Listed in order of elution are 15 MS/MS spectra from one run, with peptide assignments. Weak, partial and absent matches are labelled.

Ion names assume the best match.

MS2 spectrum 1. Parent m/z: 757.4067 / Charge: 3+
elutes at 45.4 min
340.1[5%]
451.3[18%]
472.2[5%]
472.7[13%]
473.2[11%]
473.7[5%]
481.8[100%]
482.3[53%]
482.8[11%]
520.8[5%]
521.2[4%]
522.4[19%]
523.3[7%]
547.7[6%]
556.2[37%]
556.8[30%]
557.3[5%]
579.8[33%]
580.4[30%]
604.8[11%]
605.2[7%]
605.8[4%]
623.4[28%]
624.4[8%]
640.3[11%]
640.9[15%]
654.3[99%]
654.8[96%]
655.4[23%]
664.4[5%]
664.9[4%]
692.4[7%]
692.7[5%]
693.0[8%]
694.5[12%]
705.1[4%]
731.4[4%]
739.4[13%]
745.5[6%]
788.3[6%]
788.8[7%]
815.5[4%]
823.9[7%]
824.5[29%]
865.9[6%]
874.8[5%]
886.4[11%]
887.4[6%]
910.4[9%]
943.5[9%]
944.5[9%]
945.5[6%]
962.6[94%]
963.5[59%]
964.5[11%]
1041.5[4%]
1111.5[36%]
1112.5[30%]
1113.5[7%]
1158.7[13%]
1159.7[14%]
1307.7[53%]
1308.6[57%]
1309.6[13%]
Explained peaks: 451.3 y1 +K(tmtpro) | 522.4 y2 +A | 623.4 y3 +T | 694.5 y4 +A | 962.6 y7 +PGN | 481.8 y7++ | 1158.7 y9 +PV | 579.8 y9++ | 664.4 y11++ +PA | 692.4 y12++ +G | 557.3 b2 +(tmtpro)-HD | 886.4 b5 +EAE | 943.5 b6 +G | 472.2 b6++ | 520.8 b7++ +P | 1111.5 b8 +A | 556.2 b8++ | 604.8 b9++ +P | 1307.7 b10 +V | 654.3 b10++ | 731.4 b12++ +PG | 823.9 b14++ +NA | 910.4 b16++ +TA | 739.4 b4-H2O | 523.3 y2 isotope | 624.4 y3 isotope | 887.4 b5 isotope | 963.5 y7 isotope | 1112.5 b8 isotope
Match: (tmtpro)-HDEAEGPAPVPGNATAK(tmtpro) with an M+1 precursor
Posterior probability: 0.95
Modifications: a TMTpro tag on the N-terminus and a TMTpro tag on K17; Theoretical neutral mass: 2268.1996 Da; Intensity explained: 58%

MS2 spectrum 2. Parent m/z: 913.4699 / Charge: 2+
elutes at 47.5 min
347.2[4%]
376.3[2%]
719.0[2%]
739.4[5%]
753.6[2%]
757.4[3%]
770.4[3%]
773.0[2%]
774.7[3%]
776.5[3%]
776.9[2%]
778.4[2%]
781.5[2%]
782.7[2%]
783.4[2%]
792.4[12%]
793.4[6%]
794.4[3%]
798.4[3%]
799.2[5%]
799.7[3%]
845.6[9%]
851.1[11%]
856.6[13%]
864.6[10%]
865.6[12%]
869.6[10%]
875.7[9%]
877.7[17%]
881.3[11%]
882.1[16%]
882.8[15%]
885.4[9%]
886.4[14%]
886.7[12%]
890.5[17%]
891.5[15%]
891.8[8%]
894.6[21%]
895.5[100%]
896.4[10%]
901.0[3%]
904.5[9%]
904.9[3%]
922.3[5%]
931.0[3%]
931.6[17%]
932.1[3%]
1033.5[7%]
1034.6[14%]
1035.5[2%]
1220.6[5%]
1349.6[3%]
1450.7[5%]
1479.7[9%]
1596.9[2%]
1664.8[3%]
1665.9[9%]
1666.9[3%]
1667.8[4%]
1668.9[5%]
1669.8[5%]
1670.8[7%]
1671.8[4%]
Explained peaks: 347.2 y3 +TAR | 1033.5 y9 | 376.3 b1 +(tmtpro)-A | 792.4 b5 | 875.7 b6-H2O | 865.6 a6 | 1450.7 a11 | 793.4 b5 isotope
Match: (tmtpro)-ATEADTQTLQDTAR with an M+1 precursor
Posterior probability: 0.15
Also possible: (tmtpro)-ATEADTQTLQ(deam)DTAR, 0.10; (tmtpro)-ATEADTQ(deam)TLQDTAR, 0.10
The 1 Da shift has two readings: isotope or deamidation.

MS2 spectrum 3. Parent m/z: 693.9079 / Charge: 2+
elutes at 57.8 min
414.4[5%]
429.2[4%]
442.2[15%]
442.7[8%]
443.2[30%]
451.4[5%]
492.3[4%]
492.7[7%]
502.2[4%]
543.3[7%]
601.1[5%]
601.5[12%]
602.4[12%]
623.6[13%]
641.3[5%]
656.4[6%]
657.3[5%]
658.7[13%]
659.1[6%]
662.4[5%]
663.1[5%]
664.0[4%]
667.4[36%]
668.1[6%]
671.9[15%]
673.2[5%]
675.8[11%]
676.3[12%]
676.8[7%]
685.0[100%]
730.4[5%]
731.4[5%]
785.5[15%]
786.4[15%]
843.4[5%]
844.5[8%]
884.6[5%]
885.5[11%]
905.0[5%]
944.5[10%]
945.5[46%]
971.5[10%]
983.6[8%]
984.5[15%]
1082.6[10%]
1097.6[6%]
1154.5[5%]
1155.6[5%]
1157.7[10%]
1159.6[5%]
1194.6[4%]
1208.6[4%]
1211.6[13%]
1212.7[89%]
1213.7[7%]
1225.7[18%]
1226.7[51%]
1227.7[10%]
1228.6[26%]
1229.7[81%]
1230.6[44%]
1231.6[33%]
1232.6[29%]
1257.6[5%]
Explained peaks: 502.2 y4 | 601.5 y5 +V | 730.4 y6 +E | 843.4 y7 +I | 944.5 y8 +T | 442.2 b1 +(tmtpro)-H | 543.3 b2 +T | 656.4 b3 +I | 785.5 b4 +E | 884.6 b5 +V | 443.2 b5++ | 983.6 b6 +V | 1211.6 b8 +ID | 414.4 a1
Match: (tmtpro)-HTIEVVIDR with an M+1 precursor
Posterior probability: 0.99
Modifications: a TMTpro tag on the N-terminus; Theoretical neutral mass: 1384.7999 Da; Intensity explained: 14%

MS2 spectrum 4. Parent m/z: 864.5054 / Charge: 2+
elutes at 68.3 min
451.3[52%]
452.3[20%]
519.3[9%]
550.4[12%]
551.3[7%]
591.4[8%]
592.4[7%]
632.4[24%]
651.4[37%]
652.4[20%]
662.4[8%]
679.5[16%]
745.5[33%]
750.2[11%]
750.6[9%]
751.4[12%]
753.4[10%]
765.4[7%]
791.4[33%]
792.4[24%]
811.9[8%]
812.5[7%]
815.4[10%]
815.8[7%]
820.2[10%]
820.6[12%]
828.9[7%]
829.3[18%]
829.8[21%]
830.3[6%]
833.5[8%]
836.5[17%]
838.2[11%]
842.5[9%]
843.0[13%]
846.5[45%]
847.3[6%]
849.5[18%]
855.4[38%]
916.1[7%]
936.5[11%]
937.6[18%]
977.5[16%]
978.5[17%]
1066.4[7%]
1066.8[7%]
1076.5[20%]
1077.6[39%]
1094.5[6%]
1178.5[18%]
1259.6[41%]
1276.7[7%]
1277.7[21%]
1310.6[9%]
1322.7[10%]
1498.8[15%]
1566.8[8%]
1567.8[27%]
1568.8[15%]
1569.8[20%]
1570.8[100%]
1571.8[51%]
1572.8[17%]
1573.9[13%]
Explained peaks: 451.3 y1 +K(tmtpro) | 550.4 y2 +V | 651.4 y3 +T | 750.2 y4 +V | 936.5 y5 +W | 591.4 b3 +(tmtpro)-TGQ | 662.4 b4 +A | 791.4 b5 +E | 977.5 b6 +W | 1076.5 b7 +V | 1276.7 b9 +TV | 1259.6 b9-NH3 | 855.4 precursor-H2O++ | 452.3 y1 isotope | 652.4 y3 isotope
Match: (tmtpro)-TGQAEWVTVK(tmtpro) with an M+1 precursor
Posterior probability: 0.99
Modifications: a TMTpro tag on the N-terminus and a TMTpro tag on K10; Theoretical neutral mass: 1725.9911 Da; Intensity explained: 29%

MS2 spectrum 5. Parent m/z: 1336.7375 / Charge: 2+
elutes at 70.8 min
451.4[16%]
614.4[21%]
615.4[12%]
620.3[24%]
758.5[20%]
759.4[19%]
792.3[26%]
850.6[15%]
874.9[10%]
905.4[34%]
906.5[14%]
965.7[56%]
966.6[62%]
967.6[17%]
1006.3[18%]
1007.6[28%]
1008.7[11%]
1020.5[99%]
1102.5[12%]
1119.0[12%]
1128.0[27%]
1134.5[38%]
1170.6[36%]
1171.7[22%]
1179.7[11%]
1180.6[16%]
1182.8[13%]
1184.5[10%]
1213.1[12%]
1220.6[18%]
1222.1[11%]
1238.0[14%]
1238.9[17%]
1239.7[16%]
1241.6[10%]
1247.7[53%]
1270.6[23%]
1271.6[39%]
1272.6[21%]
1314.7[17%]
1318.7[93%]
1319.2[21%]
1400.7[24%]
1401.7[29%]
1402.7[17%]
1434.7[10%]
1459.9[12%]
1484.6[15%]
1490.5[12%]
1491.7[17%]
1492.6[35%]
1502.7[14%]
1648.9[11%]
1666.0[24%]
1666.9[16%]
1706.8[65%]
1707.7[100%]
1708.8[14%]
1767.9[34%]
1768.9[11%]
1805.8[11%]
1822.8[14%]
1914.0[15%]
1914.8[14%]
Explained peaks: 451.4 y1 +K(tmtpro) | 614.4 y2 +Y | 758.5 y4 +GS | 905.4 y5 +F | 1006.3 y6 +T | 1270.6 y8 +TY | 1490.5 y10 +GY | 1706.8 y12 +N(deam)T | 850.6 b2 +(tmtpro)-LK(tmtpro) | 965.7 b3 +D | 1238.9 b6 +N(deam)TG | 1401.7 b7 +Y | 1502.7 b8 +T | 1666.0 b9 +Y | 1914.0 b11 +TF | 1220.6 b6-H2O | 1648.9 b9-NH3 | 906.5 y5 isotope | 1402.7 b7 isotope | 1666.9 b9 isotope | 1914.8 b11 isotope
Match: (tmtpro)-LK(tmtpro)DN(deam)TGYTYTFGSYK(tmtpro) with an M+1 precursor
Posterior probability: 0.50
Also possible: (tmtpro)-LK(tmtpro)DNTGYTYTFGSYK(tmtpro) with an M+2 precursor, 0.40
The 1 Da shift has two readings: isotope or deamidation.

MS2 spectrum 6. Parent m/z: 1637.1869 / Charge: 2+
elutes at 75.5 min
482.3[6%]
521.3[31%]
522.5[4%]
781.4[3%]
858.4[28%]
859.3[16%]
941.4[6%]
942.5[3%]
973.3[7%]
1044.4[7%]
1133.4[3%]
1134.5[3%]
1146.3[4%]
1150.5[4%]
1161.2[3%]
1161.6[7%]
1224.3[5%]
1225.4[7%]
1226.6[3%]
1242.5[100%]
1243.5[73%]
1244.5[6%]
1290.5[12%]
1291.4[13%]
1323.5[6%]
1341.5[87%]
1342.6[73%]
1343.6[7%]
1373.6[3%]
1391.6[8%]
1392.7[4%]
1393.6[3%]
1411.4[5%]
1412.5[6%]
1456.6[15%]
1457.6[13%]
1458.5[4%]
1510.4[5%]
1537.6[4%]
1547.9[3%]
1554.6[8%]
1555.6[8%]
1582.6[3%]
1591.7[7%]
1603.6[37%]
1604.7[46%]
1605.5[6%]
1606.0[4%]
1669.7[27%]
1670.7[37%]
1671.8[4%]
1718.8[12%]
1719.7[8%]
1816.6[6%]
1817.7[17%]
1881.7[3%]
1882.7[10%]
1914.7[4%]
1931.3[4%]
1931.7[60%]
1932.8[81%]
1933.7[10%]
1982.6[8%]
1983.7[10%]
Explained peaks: 482.3 y4 | 858.4 y7 +TC(cam)D | 973.3 y8 +D | 1044.4 y9 +A | 1242.5 y11 +PT | 1341.5 y12 +V | 1456.6 y13 +D | 1603.6 y14 +F | 1718.8 y15 +D | 1881.7 y16 +Y | 1982.6 y17 +T | 521.3 b2 +(tmtpro)-TD | 781.4 b4 +PY | 941.4 b5 +C(cam) | 1161.6 b7 +GY | 1290.5 b8 +E | 1391.6 b9 +T | 1554.6 b10 +Y | 1669.7 b11 +D | 1816.6 b12 +F | 1931.7 b13 +D | 1225.4 y11-NH3 | 1323.5 y12-H2O | 1373.6 b9-H2O | 1537.6 b10-NH3 | 1914.7 b13-NH3 | 1133.4 a7 | 522.5 b2 isotope | 859.3 y7 isotope | 942.5 b5 isotope | 1226.6 y11-NH3 isotope | 1243.5 y11 isotope | 1342.6 y12 isotope | 1392.7 b9 isotope | 1457.6 y13 isotope | 1555.6 b10 isotope | 1604.7 y14 isotope | 1719.7 y15 isotope | 1932.8 b13 isotope | 1983.7 y17 isotope
Match: (tmtpro)-TDPYC(cam)GYETYDFDVPTADTC(cam)DSYGR with an M+1 precursor
Posterior probability: 0.99
Modifications: a TMTpro tag on the N-terminus, carbamidomethylation on C5 and carbamidomethylation on C20; Theoretical neutral mass: 3271.3559 Da; Intensity explained: 83%

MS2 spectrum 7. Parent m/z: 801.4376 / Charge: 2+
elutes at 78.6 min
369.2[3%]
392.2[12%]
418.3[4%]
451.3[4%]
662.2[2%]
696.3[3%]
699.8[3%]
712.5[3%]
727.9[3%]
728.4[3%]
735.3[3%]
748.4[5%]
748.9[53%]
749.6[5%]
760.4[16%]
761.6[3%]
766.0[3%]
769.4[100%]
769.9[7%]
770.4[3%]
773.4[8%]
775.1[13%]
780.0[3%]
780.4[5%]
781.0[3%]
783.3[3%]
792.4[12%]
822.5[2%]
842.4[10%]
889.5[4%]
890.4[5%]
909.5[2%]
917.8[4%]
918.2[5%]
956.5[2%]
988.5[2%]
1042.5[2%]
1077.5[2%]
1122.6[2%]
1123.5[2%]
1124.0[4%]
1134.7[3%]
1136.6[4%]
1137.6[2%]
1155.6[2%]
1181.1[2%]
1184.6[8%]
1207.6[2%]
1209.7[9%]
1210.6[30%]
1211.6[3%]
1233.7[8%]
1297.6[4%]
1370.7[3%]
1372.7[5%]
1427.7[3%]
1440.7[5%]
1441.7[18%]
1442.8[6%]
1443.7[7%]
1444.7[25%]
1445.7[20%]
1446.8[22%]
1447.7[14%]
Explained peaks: 712.5 y6 | 1209.7 y11 | 392.2 b1 +(tmtpro)-S | 760.4 b5 | 889.5 b6 +E | 988.5 b7 +V
Match: (tmtpro)-SPASLEVFAYGR with an M+1 precursor
Posterior probability: 0.25

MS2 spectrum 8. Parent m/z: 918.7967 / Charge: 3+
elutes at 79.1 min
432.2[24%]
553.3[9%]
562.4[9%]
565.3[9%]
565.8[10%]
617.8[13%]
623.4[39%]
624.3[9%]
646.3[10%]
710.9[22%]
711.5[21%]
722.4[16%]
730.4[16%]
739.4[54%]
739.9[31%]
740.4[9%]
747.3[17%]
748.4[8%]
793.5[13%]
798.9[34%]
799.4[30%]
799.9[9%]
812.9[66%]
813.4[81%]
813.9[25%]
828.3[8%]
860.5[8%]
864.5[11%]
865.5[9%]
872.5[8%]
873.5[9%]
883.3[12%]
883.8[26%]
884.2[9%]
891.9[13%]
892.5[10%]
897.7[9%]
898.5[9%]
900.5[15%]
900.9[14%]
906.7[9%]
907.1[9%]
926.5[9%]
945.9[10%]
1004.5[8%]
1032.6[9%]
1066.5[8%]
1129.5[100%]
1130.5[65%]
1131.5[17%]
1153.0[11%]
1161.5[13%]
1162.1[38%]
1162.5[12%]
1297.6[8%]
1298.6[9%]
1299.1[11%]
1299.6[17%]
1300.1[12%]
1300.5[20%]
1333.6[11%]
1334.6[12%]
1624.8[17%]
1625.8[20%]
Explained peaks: 432.2 y4 | 646.3 y6 +VD | 747.3 y7 +T | 860.5 y8 +L | 1032.6 y10 +DG | 1129.5 y11 +P | 565.3 y11++ | 1333.6 y13 +GF | 945.9 y18++ | 553.3 b7++ | 617.8 b8++ +E | 710.9 b10++ +GE | 739.4 b11++ +G | 1624.8 b12 +F | 813.4 b12++ | 1004.5 b16++ | 1162.1 b19++ +TVD | 900.5 y9-NH3 | 730.4 y7-NH3 or b11-H2O++ | 748.4 y7 isotope | 1130.5 y11 isotope | 1625.8 b12 isotope
Match: (tmtpro)-RPFASIEEGEGFPDGLTVDAEGR with an M+1 precursor
Posterior probability: 0.99
Modifications: a TMTpro tag on the N-terminus; Theoretical neutral mass: 2752.3629 Da; Intensity explained: 47%

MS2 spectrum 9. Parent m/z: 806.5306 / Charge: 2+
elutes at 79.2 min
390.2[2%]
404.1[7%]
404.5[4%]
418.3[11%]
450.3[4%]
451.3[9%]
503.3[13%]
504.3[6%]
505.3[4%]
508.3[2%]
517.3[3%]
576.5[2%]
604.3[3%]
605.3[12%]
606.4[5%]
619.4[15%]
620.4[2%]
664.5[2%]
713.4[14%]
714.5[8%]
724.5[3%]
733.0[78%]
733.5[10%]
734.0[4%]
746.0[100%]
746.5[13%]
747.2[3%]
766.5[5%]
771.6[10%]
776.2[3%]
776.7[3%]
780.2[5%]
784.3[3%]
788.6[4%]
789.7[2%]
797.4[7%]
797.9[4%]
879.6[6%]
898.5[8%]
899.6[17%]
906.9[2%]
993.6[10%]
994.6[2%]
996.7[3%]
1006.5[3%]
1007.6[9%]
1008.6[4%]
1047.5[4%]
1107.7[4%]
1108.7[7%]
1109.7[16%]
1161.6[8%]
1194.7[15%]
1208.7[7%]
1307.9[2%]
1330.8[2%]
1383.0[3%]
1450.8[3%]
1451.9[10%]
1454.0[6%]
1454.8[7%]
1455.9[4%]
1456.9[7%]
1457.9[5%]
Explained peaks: 451.3 y1 +K(tmtpro) | 508.3 y2 +G | 605.3 y3 +P | 898.5 y6 +PPV | 1108.7 y8 +PL | 404.1 b1 +(tmtpro)-V | 503.3 b2 +V | 713.4 b4 +PL | 1006.5 b7 +PPV | 993.6 y7-H2O | 879.6 a6 | 504.3 b2 isotope | 606.4 y3 isotope | 714.5 b4 isotope
Match: (tmtpro)-VVPLPPVPGK(tmtpro) with an M+1 precursor
Posterior probability: 0.70

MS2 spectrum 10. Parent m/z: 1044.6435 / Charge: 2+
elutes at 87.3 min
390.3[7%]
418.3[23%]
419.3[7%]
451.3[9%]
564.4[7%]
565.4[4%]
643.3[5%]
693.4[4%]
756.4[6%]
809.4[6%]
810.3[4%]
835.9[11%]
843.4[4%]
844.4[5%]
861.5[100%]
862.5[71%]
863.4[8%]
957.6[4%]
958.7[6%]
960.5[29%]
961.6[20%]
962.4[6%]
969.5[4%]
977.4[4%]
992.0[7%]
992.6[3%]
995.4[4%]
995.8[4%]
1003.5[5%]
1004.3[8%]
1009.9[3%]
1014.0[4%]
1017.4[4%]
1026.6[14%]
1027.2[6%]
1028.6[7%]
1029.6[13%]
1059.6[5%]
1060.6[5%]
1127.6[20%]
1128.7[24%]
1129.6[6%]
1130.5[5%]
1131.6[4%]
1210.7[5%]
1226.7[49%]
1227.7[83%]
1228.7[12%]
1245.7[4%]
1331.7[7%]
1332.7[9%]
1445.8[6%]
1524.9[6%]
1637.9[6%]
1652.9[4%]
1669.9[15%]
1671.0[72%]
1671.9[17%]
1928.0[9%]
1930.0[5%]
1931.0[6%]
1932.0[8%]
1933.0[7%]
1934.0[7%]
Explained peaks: 451.3 y1 +K(tmtpro) | 564.4 y2 +L | 693.4 y3 +E | 861.5 y5 +PA | 960.5 y6 +V | 1059.6 y7 +V | 1245.7 y9 +N(deam)A | 1332.7 y10 +S | 1445.8 y11 +L | 1671.0 y13 +PQ | 835.9 y13++ | 418.3 b1 +(tmtpro)-L | 643.3 b3 +PQ | 756.4 b4 +L | 958.7 b6 +SN(deam) | 1029.6 b7 +A | 1128.7 b8 +V | 1227.7 b9 +V | 1524.9 b12 +PAE | 1637.9 b13 +L | 844.4 y5-NH3 | 1652.9 y13-H2O | 1210.7 b9-NH3 | 390.3 a1 | 419.3 b1 isotope | 862.5 y5 isotope | 961.6 y6 isotope | 1129.6 b8 isotope | 1671.9 y13 isotope
Match: (tmtpro)-LPQLSN(deam)AVVPAELK(tmtpro)
Posterior probability: 0.90
Modifications: a TMTpro tag on the N-terminus, deamidation on N6 and a TMTpro tag on K14; Theoretical neutral mass: 2087.2487 Da; Mass error: +11.3 ppm; Intensity explained: 68%

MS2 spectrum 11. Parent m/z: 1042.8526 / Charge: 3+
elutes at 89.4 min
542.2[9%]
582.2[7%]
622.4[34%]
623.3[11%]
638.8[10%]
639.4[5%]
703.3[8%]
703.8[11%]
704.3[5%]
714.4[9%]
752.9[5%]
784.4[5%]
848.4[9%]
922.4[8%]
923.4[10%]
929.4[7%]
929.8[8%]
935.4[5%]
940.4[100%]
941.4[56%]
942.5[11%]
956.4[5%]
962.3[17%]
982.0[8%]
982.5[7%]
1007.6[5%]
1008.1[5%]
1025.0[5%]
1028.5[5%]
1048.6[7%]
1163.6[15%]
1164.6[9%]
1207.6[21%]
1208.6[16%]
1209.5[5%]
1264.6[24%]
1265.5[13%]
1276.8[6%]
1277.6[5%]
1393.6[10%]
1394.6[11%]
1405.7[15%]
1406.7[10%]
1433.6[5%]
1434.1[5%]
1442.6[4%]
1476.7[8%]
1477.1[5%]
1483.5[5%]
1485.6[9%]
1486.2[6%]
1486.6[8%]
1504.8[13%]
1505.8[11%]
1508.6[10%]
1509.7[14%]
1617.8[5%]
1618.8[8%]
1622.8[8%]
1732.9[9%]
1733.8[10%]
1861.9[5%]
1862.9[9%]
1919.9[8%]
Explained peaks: 714.4 y5 | 940.4 y7 +PE | 1207.6 y10 +PGI | 1264.6 y11 +G | 1393.6 y12 +E | 1508.6 y13 +D | 982.0 y17++ | 622.4 b3 +(tmtpro)-GPY | 848.4 b5 +PE | 935.4 b6 +S | 1048.6 b7 +L | 1163.6 b8 +D | 1276.8 b9 +L | 638.8 b9++ | 1405.7 b10 +E | 1504.8 b11 +V | 752.9 b11++ | 1617.8 b12 +L | 1732.9 b13 +D | 1861.9 b14 +E | 923.4 y7-NH3 | 623.3 b3 isotope | 941.4 y7 isotope | 1164.6 b8 isotope | 1208.6 y10 isotope | 1265.5 y11 isotope | 1394.6 y12 isotope | 1406.7 b10 isotope | 1505.8 b11 isotope | 1733.8 b13 isotope
Match: (tmtpro)-GPYPESLDLEVLDEGPGIPESEWHR with an M+1 precursor
Posterior probability: 0.99
Modifications: a TMTpro tag on the N-terminus; Theoretical neutral mass: 3124.5314 Da; Intensity explained: 66%

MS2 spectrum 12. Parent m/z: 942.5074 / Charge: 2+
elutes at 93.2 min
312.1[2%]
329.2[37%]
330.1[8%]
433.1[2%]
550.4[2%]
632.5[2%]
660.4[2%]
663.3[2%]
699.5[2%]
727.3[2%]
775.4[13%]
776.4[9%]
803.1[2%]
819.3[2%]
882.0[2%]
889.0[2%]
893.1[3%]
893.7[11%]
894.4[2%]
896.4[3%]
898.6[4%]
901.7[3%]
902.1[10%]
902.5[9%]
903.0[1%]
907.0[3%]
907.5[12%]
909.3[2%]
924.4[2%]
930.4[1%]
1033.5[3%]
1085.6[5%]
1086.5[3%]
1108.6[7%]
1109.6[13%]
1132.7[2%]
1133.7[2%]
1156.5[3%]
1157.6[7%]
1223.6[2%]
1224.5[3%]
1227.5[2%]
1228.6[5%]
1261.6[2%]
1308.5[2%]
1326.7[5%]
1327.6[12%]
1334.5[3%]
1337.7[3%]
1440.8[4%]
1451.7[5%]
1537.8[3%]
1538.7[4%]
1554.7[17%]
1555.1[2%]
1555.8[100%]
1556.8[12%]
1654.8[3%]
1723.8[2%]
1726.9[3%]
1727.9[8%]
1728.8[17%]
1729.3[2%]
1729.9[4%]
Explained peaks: 329.2 y3 +PGR | 1108.6 y10 | 433.1 b1 +(tmtpro)-Q | 660.4 b3 +NL | 775.4 b4 +D | 1085.6 b6 +YF | 1156.5 b7 +A | 1227.5 b8 +A | 1326.7 b9 +V | 1554.7 b11 +LD | 312.1 y3-NH3 | 1537.8 b11-NH3 | 1086.5 b6 isotope
Match: (tmtpro)-QNLDYFAAVLDPGR with an M+1 precursor
Posterior probability: 0.90
Also possible: (tmtpro)-QN(deam)LDYFAAVLDPGR, 0.10
The 1 Da shift has two readings: isotope or deamidation.
Modifications: a TMTpro tag on the N-terminus; Theoretical neutral mass: 1881.9910 Da; Intensity explained: 24%

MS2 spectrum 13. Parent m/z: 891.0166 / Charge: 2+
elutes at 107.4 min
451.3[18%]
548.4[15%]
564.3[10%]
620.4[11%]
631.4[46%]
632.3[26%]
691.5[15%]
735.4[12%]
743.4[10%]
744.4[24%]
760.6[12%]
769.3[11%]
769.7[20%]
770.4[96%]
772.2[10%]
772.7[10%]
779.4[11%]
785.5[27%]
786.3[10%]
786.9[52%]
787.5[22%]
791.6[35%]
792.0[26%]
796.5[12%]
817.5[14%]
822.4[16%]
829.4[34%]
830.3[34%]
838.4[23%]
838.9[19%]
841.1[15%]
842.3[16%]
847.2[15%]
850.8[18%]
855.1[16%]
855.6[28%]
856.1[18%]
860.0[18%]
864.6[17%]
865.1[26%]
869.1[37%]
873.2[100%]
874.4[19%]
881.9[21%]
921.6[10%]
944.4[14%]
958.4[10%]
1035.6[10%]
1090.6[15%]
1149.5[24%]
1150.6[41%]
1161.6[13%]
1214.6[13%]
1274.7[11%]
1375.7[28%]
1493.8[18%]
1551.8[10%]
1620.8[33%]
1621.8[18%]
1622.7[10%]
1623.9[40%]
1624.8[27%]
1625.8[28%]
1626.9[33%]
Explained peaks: 631.4 y5 | 958.4 y8 +VLD | 620.4 b3 +(tmtpro)-TTL | 691.5 b4 +A | 822.4 b5 +M | 921.6 b6 +V | 1149.5 b8 +LD
Match: (tmtpro)-TTLAMVLDTLEIR with an M+1 precursor
Posterior probability: 0.45

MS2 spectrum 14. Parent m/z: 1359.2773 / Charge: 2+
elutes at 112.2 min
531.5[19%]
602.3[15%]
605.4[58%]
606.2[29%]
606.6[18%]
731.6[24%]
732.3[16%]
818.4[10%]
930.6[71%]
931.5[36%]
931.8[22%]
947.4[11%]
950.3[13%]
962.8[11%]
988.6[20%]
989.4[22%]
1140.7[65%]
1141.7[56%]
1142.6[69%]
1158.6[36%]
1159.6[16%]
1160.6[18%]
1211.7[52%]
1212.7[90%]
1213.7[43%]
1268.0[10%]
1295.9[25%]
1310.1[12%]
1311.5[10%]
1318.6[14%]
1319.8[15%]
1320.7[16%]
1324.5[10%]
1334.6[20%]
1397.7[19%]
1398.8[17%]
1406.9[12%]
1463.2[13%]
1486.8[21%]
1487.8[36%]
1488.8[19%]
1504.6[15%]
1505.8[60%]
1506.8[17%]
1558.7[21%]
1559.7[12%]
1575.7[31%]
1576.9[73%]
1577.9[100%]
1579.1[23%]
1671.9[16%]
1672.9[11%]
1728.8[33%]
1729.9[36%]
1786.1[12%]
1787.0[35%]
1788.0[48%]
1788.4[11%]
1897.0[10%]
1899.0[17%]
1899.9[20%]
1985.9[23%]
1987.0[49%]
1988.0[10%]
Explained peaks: 605.4 y5 | 930.6 y8 +PLD | 1140.7 y10 +PL | 1211.7 y11 +A | 1397.7 y13 +SV | 531.5 b2 +(tmtpro)-LL | 602.3 b3 +A | 731.6 b4 +E | 818.4 b5 +S | 988.6 b7 +GL | 1158.6 b9 +GL | 1318.6 b10 +C(cam) | 1504.6 b12 +SV | 1575.7 b13 +A | 1786.1 b15 +PL | 1486.8 b12-H2O | 606.2 y5 isotope | 931.5 y8 isotope | 1141.7 y10 isotope | 1159.6 b9 isotope | 1398.8 y13 isotope
Match: (tmtpro)-LLAESGLGLC(cam)SVAPLPLDGFLLR with an M+2 precursor
Posterior probability: 0.99
Modifications: a TMTpro tag on the N-terminus and carbamidomethylation on C10; Theoretical neutral mass: 2714.5365 Da; Intensity explained: 35%

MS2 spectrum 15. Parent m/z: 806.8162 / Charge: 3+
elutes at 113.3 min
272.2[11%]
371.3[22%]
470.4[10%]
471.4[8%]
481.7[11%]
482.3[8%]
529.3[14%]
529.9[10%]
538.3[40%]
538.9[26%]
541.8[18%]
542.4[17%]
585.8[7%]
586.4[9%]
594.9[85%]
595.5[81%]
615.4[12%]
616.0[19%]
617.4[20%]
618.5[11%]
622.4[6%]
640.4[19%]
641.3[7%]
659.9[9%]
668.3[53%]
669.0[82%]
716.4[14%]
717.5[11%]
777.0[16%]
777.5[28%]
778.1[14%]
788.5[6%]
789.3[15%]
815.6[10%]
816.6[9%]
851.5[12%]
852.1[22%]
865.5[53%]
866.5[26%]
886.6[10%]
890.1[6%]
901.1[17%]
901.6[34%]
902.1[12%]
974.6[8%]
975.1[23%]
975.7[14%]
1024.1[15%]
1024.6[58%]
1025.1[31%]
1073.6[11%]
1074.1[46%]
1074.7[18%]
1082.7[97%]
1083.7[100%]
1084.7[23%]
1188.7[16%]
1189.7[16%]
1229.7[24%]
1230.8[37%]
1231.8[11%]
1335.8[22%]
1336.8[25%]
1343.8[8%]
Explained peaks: 272.2 y2 +PR | 371.3 y3 +V | 470.4 y4 +V | 617.4 y5 +F | 716.4 y6 +V | 815.6 y7 +V | 886.6 y8 +A | 1082.7 y10 +PV | 541.8 y10++ | 1229.7 y11 +F | 615.4 y11++ | 777.0 y14++ +PLL | 975.7 y18++ | 640.4 b3 +(tmtpro)-YAT | 865.5 b5 +PQ | 538.3 b7++ +PL | 1188.7 b8 +L | 594.9 b8++ | 1335.8 b9 +F | 668.3 b9++ | 851.5 b13++ | 901.1 b14++ +V | 974.6 b15++ +F | 1024.1 b16++ +V | 1074.1 b17++ +V | 622.4 b3-H2O | 618.5 y5 isotope | 641.3 b3 isotope | 866.5 b5 isotope
Match: (tmtpro)-YATPQPLLFPVAVVFVVPR with an M+1 precursor
Posterior probability: 0.99
Modifications: a TMTpro tag on the N-terminus; Theoretical neutral mass: 2416.4207 Da; Intensity explained: 47%

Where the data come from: The sample was prepared from Streptomyces formicae. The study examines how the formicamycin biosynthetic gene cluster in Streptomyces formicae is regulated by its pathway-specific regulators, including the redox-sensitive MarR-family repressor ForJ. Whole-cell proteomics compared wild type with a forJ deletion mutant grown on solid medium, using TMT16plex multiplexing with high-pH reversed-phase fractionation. Sample conditions: material: whole-cell biomass; medium: SFM agar; time: 5 days growth. The sample was digested using trypsin. Spectra from Orbitrap Eclipse, fragmentation method CID. Low-resolution MS/MS; allow 0.5 m/z on fragment masses.